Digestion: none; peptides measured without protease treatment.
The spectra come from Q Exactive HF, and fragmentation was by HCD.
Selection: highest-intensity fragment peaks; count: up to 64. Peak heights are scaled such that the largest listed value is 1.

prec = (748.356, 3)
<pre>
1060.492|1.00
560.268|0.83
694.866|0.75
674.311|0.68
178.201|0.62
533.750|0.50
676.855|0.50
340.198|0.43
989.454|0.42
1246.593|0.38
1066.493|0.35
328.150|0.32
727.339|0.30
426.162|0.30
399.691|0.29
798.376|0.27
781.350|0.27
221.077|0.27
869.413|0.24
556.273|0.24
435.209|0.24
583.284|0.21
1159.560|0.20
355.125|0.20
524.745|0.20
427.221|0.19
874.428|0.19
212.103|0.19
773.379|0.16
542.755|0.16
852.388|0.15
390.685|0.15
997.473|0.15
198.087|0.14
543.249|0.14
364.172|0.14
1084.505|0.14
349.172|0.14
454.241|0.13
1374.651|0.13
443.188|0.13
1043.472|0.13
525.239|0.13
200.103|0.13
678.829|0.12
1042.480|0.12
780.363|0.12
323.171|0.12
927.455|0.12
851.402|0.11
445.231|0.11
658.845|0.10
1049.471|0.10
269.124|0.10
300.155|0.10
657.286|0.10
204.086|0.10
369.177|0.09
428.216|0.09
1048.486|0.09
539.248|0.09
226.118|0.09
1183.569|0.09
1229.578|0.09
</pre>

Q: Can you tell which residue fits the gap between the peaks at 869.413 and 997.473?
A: The peaks are 128.060 apart, matching glutamine (Q) with residue mass 128.059.

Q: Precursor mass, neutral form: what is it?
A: M = (m/z − 1.00728) × 3 = 2242.046 Da.

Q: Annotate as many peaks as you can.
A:
200.103	b2
212.103	int(NP)
221.077	y2
300.155	int(DAI)
340.198	int(PNK)
349.172	y3
355.125	b4-NH3
426.162	b5-NH3
443.188	b5
454.241	int(NPNK)
539.248	b6-NH3
556.273	b6
560.268	y5
657.286	y6-NH3
674.311	y6
678.829	y13-H2O++
727.339	b8
773.379	y7
780.363	b9-H2O
781.350	b9-NH3
798.376	b9
851.402	b10-H2O
852.388	b10-NH3
869.413	b10
874.428	y8
927.455	y19-H2O++
989.454	y9
997.473	b11
1042.480	y10-H2O
1043.472	y10-NH3
1060.492	y10
1066.493	b12-H2O
1084.505	b12
1159.560	y11
1183.569	b13
1246.593	y12
1374.651	y13

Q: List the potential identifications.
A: QAGDAIGNAAQSVADTVNPNKSD
Probability: 99%

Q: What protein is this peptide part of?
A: Uncharacterized protein (PHYPA_028820, A0A2K1IG29), residues 120 to 142 (not unique: other genes encoding it, 1).

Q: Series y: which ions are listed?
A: y2, y3, y5, y6, y7, y8, y9, y10, y11, y12 and y13.

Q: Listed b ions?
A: b2, b5, b6, b8, b9, b10, b11, b12 and b13.